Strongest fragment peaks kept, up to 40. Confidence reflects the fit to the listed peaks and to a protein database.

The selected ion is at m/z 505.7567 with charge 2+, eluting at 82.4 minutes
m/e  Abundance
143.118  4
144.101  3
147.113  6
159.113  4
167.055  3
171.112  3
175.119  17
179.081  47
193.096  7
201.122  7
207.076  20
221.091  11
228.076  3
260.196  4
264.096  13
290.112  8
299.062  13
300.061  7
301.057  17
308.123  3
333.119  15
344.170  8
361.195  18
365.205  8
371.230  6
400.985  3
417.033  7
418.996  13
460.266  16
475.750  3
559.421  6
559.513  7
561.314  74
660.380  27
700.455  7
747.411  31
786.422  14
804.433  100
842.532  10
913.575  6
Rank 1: [Carbamyl]-YGSVTVWR (confidence 99%)
Chemical formula: C46H67N13O13; Monoisotopic mass: 1009.4981 Da; Error: +0.7 ppm; Protein's organism: Homo sapiens; Measured neutral mass: 1009.499 Da; Residues the ladder does not order: none
Fragment annotation: y1 175.12; a1 179.08; internal VT 201.12; b1 207.08; b2 264.10; b3-18 333.12; y2-17 344.17; y2 361.20; y6-18^2 365.21; y3 460.27; y4 561.31; y5 660.38; y6 747.41; y7-18 786.42; y7 804.43

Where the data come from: The biological source of the sample is Homo sapiens. Sample conditions: strain: NB4; material: cells; medium: RPMI-1640; method: label-free nanoLC-MS/MS, Q Exactive, Top10 HCD. The digesting enzyme was trypsin. Fragmentation: HCD.